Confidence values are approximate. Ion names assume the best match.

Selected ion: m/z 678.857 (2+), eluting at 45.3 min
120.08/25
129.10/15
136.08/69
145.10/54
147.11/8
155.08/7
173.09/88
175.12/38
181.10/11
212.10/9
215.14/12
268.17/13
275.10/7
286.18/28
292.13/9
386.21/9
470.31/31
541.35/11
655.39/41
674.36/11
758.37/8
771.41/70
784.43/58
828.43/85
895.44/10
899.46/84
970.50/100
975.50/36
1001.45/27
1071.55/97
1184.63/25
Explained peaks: 145.10: a2, 155.08: b2-H2O, 173.09: b2, 175.12: y1, 215.14: internal-LT, 268.17: b3-H2O, 286.18: b3, 470.31: y4, 541.35: y5, 655.39: y6, 784.43: y7, 899.46: y8, 970.50: y9, 1071.55: y10, 1184.63: y11
Proposed sequence: TALTADENAPVVR 99%
PTMs: none | Elemental formula: C57H97N17O21 | Theoretical neutral mass: 1355.7045 Da | Cleavages seen: 9 of 12 | Protein match: FYVE-type domain-containing protein (LOC101268468, A0A3Q7GBL4) | Residues: 455-467 | Measured neutral mass: 1355.699 Da
Probably mixed in: NGPNFGPGQINSR (2+), giving 674.36: y6, 771.41: y7, 828.43: y8, 975.50: y9

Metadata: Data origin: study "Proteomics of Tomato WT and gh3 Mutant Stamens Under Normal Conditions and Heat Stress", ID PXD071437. Organism of origin: Solanum lycopersicum. Experimental condition: strain: Micro-Tom; material: stamens from 10 mm floral buds. Cleaved with trypsin. These spectra were measured on Q Exactive.